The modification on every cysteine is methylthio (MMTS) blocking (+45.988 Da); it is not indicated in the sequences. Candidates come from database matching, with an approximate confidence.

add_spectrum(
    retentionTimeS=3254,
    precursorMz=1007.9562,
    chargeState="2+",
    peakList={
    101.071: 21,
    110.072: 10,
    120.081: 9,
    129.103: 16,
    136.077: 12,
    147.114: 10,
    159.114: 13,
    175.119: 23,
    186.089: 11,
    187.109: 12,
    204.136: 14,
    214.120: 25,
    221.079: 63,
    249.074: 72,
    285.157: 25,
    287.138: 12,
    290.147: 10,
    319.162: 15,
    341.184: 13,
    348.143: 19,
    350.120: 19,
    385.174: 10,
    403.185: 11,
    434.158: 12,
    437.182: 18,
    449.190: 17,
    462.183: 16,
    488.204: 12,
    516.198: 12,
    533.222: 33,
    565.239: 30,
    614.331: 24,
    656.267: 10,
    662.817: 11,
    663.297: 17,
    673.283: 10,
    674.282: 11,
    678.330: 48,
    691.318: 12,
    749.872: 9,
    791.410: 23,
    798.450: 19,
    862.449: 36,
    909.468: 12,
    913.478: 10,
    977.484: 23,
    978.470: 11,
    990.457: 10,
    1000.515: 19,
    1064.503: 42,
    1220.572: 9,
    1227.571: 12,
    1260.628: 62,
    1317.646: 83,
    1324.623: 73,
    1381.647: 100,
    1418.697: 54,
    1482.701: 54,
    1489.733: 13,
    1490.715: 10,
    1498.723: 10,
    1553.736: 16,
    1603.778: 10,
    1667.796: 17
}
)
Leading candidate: CVVNATGPYSDAILQM(ox)DR
Match probability: 0.99
Lower-ranked matches: none found
Modifications: oxidation on M16
Monoisotopic mass: 2013.8958 Da
Intensity explained: 80%
Bonds covered: 16 of 17
Protein match: Glycerol-3-phosphate dehydrogenase, mitochondrial (GUT2, P32191)
Position in protein: 279-296
Organism: Saccharomyces cerevisiae
Neutral mass: 2013.898 Da
Residues the ladder does not order: C1-V2
Interpreted peaks: 1381.647 (y12), 1317.646 (y12-CH4SO), 1324.623 (y11), 249.074 (b2), 221.079 (a2), 1260.628 (y11-CH4SO), 1482.701 (y13), 1418.697 (y13-CH4SO), 678.330 (y5), 1064.503 (y9), 862.449 (y7), 533.222 (b5), 565.239 (y4), 285.157 (int. VNA), 214.120 (int. VN), 614.331 (y5-CH4SO), 175.119 (y1), 977.484 (y8), 791.410 (y6), 101.071 (immonium Q), 1000.515 (y9-CH4SO), 348.143 (b3), 798.450 (y7-CH4SO), 437.182 (y3), 1667.796 (y15), 462.183 (b4), 1553.736 (y14), 1489.733 (y14-CH4SO), 691.318 (y12(2+)), 287.138 (int. NAT), 516.198 (b5-NH3), 1227.571 (y10), 136.077 (immonium Y), 186.089 (int. NA), 662.817 (y11(2+)), 290.147 (y2), 673.283 (b7-H2O), 1603.778 (y15-CH4SO), 913.478 (y8-CH4SO)

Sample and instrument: organism=Saccharomyces cerevisiae. The study screens AMPylated (and phosphorylated) proteins in yeast mitochondria from wild-type cells and cells lacking the SelO-family AMPylase Fmp40. Percoll-purified mitochondria from both strains were analysed label-free, alongside Trx3-myc pull-downs from both backgrounds. A role for Atp16 serine 29 modification in ATP synthase coupling was then tested with point mutants. Recorded for this sample: material: mitochondria; method: Orbitrap Exploris 480, DDA positive mode. The sample was digested using trypsin.